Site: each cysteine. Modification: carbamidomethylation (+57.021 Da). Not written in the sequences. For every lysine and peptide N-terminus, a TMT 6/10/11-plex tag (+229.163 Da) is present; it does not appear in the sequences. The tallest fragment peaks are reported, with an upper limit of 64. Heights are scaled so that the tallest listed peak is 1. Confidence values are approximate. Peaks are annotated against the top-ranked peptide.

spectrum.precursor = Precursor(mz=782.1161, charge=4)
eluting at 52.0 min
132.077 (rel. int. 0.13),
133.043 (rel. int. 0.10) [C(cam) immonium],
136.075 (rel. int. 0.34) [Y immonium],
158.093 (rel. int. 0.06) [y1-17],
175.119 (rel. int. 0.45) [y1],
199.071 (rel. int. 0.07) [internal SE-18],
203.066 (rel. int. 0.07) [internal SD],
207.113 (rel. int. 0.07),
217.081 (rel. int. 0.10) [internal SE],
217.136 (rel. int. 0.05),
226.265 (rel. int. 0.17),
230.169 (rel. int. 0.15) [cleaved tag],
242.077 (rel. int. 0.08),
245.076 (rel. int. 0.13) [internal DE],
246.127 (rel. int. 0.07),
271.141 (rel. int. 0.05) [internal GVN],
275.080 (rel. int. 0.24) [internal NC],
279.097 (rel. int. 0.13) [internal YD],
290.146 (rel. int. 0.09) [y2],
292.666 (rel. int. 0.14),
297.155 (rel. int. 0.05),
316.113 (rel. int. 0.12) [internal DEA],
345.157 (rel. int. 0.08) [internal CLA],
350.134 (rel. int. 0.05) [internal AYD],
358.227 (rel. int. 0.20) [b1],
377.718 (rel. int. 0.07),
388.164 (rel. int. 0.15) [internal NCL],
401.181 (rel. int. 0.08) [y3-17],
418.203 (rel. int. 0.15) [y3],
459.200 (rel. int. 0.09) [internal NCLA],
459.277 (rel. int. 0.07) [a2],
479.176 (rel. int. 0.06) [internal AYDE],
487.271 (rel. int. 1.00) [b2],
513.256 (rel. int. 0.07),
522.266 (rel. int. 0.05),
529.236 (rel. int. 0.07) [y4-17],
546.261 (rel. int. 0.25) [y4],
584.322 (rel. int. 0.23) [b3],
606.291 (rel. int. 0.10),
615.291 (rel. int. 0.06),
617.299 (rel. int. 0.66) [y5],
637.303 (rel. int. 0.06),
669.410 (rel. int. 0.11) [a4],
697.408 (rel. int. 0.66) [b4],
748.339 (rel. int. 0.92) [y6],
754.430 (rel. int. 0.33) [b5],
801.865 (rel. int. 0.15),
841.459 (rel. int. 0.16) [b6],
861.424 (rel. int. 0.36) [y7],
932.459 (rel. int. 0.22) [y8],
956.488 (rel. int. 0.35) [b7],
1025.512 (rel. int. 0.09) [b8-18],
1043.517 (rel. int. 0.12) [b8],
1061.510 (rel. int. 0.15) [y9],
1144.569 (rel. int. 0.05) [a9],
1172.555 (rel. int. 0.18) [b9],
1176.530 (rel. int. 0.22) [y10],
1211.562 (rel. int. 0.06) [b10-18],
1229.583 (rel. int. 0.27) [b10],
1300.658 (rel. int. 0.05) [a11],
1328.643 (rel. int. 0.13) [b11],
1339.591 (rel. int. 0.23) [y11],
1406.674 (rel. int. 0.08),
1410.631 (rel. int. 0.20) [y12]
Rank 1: QEPLGSDSEGVNCLAYDEAIMAQQDR
How sure: 0.99
Chemical formula: C126[13C]4H206N35[15N]O49S2; Precursor error: +2.3 ppm; Explained intensity: 88%; Order not shown by the fragments: N12-L14

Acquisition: Species of origin: Homo sapiens. Cell pellets lysed in SDT buffer, FASP trypsin digestion, TMT 6-plex labelling, high-pH reverse-phase fractionation, nanoLC C18 separation, Orbitrap data-dependent top10 HCD acquisition in positive mode. The sample: strain: SaOS-2; material: osteosarcoma cells; tmt mix: MST4 overexpression and empty vector control, three replicates each. The digesting enzyme was trypsin. How were the spectra acquired? On Orbitrap Fusion, using HCD.